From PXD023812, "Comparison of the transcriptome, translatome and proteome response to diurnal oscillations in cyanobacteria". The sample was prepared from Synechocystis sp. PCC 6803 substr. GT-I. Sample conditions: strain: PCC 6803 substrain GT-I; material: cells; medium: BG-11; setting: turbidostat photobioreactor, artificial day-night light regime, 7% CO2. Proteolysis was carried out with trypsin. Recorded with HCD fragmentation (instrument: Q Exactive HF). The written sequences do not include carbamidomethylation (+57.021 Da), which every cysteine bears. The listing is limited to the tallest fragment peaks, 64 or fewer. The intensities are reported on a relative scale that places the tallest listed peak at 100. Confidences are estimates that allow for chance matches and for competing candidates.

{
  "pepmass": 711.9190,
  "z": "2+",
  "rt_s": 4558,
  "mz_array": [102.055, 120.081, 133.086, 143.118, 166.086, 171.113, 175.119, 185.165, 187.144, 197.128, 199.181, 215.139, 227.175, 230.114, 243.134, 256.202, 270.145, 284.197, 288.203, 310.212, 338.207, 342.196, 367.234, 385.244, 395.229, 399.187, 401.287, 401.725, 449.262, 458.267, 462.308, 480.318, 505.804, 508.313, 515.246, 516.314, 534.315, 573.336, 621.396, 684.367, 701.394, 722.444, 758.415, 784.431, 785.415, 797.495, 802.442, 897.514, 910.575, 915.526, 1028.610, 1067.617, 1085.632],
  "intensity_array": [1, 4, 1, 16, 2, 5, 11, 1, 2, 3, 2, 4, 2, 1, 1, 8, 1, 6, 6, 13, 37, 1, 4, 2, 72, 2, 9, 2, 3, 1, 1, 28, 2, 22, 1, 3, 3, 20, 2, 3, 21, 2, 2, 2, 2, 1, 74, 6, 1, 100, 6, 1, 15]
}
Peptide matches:
1. (pyro)-QLIGILTQGDIIR - confident, 99%
Modifications: cyclisation to pyroglutamate on the N-terminus
Molecular formula: C64H111N17O19
Theoretical neutral mass: 1421.8242 Da
Cleavages seen: 10 of 12
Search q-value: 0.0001
Organism: Synechocystis sp.
Residues whose order the peaks leave open: Q1-I3
Assignments:
175.12 → y1
288.20 → y2
401.29 → y3
516.31 → y4
573.34 → y5
701.39 → y6
802.44 → y7
401.73 → y7^2
915.53 → y8
458.27 → y8^2
1028.61 → y9
1085.63 → y10
338.21 → b3
395.23 → b4
508.31 → b5
621.40 → b6
722.44 → b7
684.37 → y6-NH3
342.20 → y6-H2O^2
784.43 → y7-H2O
785.42 → y7-NH3
897.51 → y8-H2O
449.26 → y8-H2O^2
505.80 → y9-H2O^2
1067.62 → y10-H2O
534.32 → y10-H2O^2
197.13 → a2
310.21 → a3
367.23 → a4
480.32 → a5
143.12 → int IG-CO
171.11 → int IG
187.14 → int LT-CO
199.18 → int LI-CO
215.14 → int LT
227.18 → int LI
230.11 → int TQ
284.20 → int LIG
385.24 → int GILT